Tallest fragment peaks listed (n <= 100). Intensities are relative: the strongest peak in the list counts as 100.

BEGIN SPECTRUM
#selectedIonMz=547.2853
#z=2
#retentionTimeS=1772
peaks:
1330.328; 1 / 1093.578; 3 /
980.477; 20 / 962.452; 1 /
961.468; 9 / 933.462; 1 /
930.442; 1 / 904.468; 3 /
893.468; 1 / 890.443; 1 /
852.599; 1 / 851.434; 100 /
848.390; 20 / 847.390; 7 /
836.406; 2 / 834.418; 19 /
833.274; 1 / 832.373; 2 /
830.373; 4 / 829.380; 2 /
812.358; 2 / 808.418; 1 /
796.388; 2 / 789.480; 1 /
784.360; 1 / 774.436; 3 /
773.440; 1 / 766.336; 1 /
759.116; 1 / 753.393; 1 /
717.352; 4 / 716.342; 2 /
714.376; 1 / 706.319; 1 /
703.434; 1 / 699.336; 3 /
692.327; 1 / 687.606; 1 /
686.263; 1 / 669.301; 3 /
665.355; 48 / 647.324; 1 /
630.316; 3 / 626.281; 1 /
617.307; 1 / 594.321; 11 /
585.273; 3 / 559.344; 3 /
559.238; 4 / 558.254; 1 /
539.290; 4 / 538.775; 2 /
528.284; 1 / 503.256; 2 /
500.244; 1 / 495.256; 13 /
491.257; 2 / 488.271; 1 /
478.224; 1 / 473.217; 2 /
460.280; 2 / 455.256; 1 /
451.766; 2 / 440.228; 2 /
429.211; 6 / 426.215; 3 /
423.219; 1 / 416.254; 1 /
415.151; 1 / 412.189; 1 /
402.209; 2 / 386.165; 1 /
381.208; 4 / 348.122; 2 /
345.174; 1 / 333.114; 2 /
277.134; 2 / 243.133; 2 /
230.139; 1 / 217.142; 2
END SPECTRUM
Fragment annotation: y3 at 381.208, y4 at 495.256, y5 at 594.321, y6 at 665.355, y7 at 851.434, y7++ at 426.215, y8 at 980.477, b2 at 243.133, b3 at 429.211, b4 at 500.244, y4-NH3 at 478.224, y7-NH3 at 834.418, y8-H2O at 962.452, b8-NH3 at 930.442, p-NH3++ at 538.775
Assignment: LEWAVNSFK 99%
Modified residues: none | From protein: 5-methyltetrahydropteroyltriglutamate--homocysteine S-methyltransferase (PDIGIT_LOCUS11456, A0A9W4XNT2) | Specificity: one end was not made by the enzyme | Order not fixed by the main ion series: S7-K9

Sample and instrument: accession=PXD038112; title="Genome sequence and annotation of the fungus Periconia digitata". Organism of origin: Periconia digitata. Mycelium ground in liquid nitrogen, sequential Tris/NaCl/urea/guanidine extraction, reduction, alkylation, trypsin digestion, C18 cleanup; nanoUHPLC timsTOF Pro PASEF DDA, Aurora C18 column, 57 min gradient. The proteins underwent trypsin digestion. Data acquired on timsTOF Pro.